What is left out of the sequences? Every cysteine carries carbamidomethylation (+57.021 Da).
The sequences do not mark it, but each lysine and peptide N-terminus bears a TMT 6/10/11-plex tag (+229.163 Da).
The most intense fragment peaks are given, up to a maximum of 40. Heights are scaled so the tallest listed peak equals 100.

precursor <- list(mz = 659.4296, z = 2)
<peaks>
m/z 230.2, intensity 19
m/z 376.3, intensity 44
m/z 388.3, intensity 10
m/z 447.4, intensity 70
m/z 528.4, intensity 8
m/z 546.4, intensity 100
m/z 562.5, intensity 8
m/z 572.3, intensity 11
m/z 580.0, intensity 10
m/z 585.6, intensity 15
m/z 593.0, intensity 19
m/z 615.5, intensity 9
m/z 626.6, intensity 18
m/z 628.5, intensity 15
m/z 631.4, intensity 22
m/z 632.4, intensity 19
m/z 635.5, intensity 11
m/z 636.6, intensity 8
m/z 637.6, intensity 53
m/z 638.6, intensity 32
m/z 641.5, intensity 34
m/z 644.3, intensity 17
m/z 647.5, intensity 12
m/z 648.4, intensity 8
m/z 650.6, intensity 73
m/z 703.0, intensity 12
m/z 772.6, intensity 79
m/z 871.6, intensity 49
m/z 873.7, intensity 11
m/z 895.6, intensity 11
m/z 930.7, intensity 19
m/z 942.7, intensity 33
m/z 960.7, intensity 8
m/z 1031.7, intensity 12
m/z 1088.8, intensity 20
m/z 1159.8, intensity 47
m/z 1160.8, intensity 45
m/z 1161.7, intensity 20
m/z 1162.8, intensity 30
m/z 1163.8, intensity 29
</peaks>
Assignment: GTGTIIVAK (99%)
Formula: C54[13C]8H110N12[15N]2O16; Precursor mass error: +1.0 ppm; Intensity explained: 52%; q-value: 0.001; Order taken from the database: none
Ions assigned:
<peaks>
m/z 230.2, intensity 19, id ?
m/z 376.3, intensity 44, id y1
m/z 388.3, intensity 10, id b2
m/z 447.4, intensity 70, id y2
m/z 528.4, intensity 8, id ?
m/z 546.4, intensity 100, id y3
m/z 562.5, intensity 8, id ?
m/z 572.3, intensity 11, id ?
m/z 580.0, intensity 10, id ?
m/z 585.6, intensity 15, id ?
m/z 593.0, intensity 19, id ?
m/z 615.5, intensity 9, id ?
m/z 626.6, intensity 18, id ?
m/z 628.5, intensity 15, id ?
m/z 631.4, intensity 22, id a5
m/z 632.4, intensity 19, id ?
m/z 635.5, intensity 11, id ?
m/z 636.6, intensity 8, id ?
m/z 637.6, intensity 53, id ?
m/z 638.6, intensity 32, id ?
m/z 641.5, intensity 34, id b5-H2O or y4-H2O
m/z 644.3, intensity 17, id ?
m/z 647.5, intensity 12, id ?
m/z 648.4, intensity 8, id ?
m/z 650.6, intensity 73, id precursor-H2O 2+
m/z 703.0, intensity 12, id ?
m/z 772.6, intensity 79, id y5
m/z 871.6, intensity 49, id b7
m/z 873.7, intensity 11, id y6
m/z 895.6, intensity 11, id ?
m/z 930.7, intensity 19, id y7
m/z 942.7, intensity 33, id b8
m/z 960.7, intensity 8, id ?
m/z 1031.7, intensity 12, id y8
m/z 1088.8, intensity 20, id ?
m/z 1159.8, intensity 47, id ?
m/z 1160.8, intensity 45, id ?
m/z 1161.7, intensity 20, id ?
m/z 1162.8, intensity 30, id ?
m/z 1163.8, intensity 29, id ?
</peaks>

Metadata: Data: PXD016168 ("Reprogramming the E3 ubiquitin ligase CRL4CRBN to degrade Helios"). Sample source (organism): Homo sapiens. Conditions of this sample: run type: fraction series; strain: Jurkat; material: cells; health: T-cell acute lymphoblastic leukemia cell line; time: 4 hours; tmt channels: vehicle (DMSO) x3, ALV1 1 µM, ALV2 1 µM; fraction: 20. Proteolysis was carried out with trypsin. Acquisition: CID on Orbitrap Fusion Lumos. Fragment tolerance: 0.5 m/z.